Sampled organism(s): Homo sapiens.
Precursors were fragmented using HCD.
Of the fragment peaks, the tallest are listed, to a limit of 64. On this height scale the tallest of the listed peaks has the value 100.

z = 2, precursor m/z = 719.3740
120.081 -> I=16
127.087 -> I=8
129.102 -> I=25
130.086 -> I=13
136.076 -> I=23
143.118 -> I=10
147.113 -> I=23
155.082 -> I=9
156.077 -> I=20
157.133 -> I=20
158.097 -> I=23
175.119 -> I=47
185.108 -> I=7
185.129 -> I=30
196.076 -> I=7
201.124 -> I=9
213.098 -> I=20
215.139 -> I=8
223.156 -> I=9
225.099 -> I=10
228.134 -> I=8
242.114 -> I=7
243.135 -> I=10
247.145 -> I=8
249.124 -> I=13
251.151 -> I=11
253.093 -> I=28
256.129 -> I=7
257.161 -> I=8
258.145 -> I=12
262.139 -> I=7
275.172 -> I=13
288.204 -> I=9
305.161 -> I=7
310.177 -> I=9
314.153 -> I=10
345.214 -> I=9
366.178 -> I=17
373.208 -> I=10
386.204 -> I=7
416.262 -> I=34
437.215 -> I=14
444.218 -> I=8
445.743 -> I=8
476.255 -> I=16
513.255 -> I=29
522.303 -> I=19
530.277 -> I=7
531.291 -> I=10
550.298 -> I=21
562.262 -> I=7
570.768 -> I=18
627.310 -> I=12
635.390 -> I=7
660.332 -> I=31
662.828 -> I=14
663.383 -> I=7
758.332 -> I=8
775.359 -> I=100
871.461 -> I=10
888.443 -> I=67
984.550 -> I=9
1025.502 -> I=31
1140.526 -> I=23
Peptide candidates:
- LAIDHLN(+0.98)EDQLR - 99%
PTMs: deamidation on N7
Bonds covered: 11 of 11
Source protein: Troponin T, cardiac muscle (TNNT2, P45379)
Location: 229-240
Protein's organism: Homo sapiens
Stretches of unproven order: none
Peaks accounted for:
a2: 157.133
y1: 175.119
b2: 185.129
internal HL-CO: 223.156
internal DH-CO: 225.099
internal HL: 251.151
internal DH: 253.093
y2: 288.204
internal IDH: 366.178
y3: 416.262
internal AIDH: 437.215
y8++: 513.255
a5: 522.303
y4: 531.291
b5: 550.298
y9++: 570.768
y10++: 627.310
a6: 635.390
y5: 660.332
y11++: 662.828
b6: 663.383
y6-NH3: 758.332
y6: 775.359
y7: 888.443
y8: 1025.502
y9: 1140.526